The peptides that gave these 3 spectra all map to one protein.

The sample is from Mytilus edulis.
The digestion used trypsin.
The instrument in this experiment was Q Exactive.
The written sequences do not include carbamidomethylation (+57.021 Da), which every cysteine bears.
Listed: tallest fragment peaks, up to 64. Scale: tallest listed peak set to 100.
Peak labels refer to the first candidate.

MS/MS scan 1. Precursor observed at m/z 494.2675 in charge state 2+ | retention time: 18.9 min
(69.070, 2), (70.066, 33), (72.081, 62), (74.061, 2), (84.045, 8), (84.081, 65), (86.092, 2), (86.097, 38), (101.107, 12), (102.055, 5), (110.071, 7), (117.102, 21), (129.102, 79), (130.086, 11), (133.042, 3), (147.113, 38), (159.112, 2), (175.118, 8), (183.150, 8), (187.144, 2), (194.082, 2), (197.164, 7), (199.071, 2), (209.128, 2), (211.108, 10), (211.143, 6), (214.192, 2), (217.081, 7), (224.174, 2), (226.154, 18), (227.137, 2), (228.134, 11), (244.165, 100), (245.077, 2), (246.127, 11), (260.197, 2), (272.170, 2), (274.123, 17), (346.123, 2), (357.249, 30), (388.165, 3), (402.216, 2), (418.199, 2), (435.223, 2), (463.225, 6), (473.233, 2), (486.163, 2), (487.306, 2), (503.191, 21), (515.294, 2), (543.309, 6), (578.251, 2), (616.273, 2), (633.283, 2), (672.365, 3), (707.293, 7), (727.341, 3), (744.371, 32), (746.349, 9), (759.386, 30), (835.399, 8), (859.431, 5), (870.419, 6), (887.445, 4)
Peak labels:
y1	147.113
y2	244.165
y4	473.233
y6	746.349
y7	859.431
b3	402.216
b6	744.371
y1-H2O	129.102
y1-NH3	130.086
y2-H2O	226.154
y2-NH3	227.137
b2-H2O	224.174
b6-NH3	727.341
a1	101.107
a2	214.192
int. CLN	388.165
int. CLND	503.191
imm(P)	70.066
imm(K-NH3)	84.081
imm(L/I)	86.097
imm(C(cam))	133.042
Assignment: KICLNDPK
Estimated probability: 99%
Close rivals: none

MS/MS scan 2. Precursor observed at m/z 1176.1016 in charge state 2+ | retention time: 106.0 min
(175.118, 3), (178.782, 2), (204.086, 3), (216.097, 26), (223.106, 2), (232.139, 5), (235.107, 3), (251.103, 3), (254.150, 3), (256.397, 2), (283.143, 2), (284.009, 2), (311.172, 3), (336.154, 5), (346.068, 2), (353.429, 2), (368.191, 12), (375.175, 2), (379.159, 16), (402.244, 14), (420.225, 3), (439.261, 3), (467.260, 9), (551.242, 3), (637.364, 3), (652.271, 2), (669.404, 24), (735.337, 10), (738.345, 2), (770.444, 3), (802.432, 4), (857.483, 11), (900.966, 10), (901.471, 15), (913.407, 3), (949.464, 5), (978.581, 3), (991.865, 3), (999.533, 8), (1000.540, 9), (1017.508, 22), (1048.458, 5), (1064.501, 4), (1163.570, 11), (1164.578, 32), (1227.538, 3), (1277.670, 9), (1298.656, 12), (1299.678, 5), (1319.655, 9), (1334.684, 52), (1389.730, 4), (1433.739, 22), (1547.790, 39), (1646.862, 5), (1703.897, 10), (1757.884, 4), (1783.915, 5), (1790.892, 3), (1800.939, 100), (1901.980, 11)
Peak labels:
y1	175.118
y2	232.139
y4	402.244
y7	669.404
y8	770.444
y9	857.483
y11	1164.578
y12	1277.670
y14	1433.739
y15	1547.790
y16	1646.862
y17	1703.897
y18	1800.939
y18^2+	900.966
y19	1901.980
b2	216.097
b3	379.159
b5	551.242
b10	1017.508
b13	1334.684
y18-NH3	1783.915
int. YA	235.107
int. PGV	254.150
int. YAT	336.154
int. PGVN	368.191
int. PGVNV	467.260
y18^2+ iso1	901.471
Assignment: SQYATPGVNVGLFCSTPAVAVGR
Estimated probability: 90%
Close rivals: none

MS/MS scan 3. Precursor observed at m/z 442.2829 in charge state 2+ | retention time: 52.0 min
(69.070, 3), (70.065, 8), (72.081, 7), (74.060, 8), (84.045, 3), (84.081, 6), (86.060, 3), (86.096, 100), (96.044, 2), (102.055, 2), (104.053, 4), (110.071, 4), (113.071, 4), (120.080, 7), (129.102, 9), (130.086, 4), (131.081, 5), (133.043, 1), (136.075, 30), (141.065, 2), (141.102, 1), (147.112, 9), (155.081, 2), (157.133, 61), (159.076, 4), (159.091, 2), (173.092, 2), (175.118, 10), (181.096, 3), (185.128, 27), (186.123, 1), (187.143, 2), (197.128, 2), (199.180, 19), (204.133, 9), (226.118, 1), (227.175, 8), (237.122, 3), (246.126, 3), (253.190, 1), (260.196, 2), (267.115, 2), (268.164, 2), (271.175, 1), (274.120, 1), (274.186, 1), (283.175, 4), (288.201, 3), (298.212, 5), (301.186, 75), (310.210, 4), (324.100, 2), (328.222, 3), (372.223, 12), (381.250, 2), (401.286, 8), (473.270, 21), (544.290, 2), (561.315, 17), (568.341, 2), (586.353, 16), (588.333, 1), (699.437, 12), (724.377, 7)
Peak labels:
y1	147.112
y2	204.133
y3	301.186
y4	372.223
y5	473.270
y6	586.353
y7	699.437
b2	185.128
b3	298.212
y1-H2O	129.102
y1-NH3	130.086
y2-H2O	186.123
y3-H2O	283.175
y6-H2O	568.341
a2	157.133
int. PG	155.081
int. TA	173.092
int. II-CO	199.180
int. APG	226.118
int. II	227.175
int. IIT-H2O	310.210
int. IIT	328.222
imm(P)	70.065
imm(T)	74.060
imm(K-NH3)	84.081
imm(L/I)	86.096
Assignment: AIIITAPGK
Estimated probability: 99%
Close rivals: none

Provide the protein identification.
Enoyl-CoA hydratase domain-containing protein 3, mitochondrial (MEDL_43579, A0A8S3TPF0).